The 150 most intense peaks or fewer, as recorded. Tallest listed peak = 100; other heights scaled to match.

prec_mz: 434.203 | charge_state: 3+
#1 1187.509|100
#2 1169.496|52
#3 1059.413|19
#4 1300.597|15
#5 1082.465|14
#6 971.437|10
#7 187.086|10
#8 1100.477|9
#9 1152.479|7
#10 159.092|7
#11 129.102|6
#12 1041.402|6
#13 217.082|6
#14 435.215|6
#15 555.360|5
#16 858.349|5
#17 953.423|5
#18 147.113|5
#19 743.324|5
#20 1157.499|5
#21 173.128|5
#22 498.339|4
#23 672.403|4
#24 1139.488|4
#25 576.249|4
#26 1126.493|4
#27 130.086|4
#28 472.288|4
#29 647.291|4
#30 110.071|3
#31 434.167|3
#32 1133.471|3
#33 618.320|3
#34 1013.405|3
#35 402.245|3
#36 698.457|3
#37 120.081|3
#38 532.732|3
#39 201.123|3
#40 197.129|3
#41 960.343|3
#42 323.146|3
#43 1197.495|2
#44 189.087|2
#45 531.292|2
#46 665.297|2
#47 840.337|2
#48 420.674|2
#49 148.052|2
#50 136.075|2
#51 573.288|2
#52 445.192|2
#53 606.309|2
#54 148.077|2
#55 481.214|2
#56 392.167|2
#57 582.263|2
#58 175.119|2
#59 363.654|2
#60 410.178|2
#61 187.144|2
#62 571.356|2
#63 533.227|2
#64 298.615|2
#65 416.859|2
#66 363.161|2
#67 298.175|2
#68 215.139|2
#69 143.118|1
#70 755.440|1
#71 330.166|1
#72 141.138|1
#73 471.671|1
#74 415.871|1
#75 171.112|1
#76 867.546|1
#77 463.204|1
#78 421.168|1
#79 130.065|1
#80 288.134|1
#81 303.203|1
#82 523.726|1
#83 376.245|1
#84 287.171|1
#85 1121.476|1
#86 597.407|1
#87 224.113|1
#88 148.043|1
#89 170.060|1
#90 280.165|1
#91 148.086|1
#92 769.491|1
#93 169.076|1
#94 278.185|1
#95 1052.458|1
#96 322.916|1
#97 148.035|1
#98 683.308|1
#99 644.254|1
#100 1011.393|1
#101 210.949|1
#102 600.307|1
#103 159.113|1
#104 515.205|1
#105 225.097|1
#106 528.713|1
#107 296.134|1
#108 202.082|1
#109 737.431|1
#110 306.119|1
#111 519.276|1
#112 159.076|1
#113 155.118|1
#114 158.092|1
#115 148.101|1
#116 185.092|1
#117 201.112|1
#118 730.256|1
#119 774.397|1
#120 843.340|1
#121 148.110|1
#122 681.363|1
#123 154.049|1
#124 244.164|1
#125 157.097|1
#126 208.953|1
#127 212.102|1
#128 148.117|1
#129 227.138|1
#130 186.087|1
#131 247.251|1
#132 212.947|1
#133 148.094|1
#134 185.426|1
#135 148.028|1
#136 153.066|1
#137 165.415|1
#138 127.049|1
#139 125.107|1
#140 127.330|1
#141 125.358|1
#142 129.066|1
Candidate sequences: {"LSEIDVSSEGVK with a calcium ion in place of two protons (+37.947 Da) (unlocalised)": 0.90}
Organism: Homo sapiens
What each peak is: 129.102: y1-H2O+, 130.086: y1-NH3+, 147.113: y1+, 157.097: internal GV, 173.128: a2+, 189.087: internal SE-CO, 201.123: b2+, 217.082: internal SE, 303.203: y3+, 330.166: b3+, 420.674: y8-H2O++, 421.168: y8-NH3++, 519.276: y5+, 606.309: y6+, 840.337: y8-H2O+, 858.349: y8+, 953.423: y9-H2O+, 971.437: y9+, 1082.465: y10-H2O+, 1100.477: y10+, 1169.496: y11-H2O+, 1187.509: y11+, 1300.597: precursor+

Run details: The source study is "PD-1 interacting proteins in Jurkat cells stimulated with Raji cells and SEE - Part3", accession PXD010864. Organism(s): Homo sapiens. The sample was digested using trypsin. Mass spectrometer: Orbitrap Fusion Lumos. Fragment peaks have been charge-reduced to 1+ wherever their charge could be determined.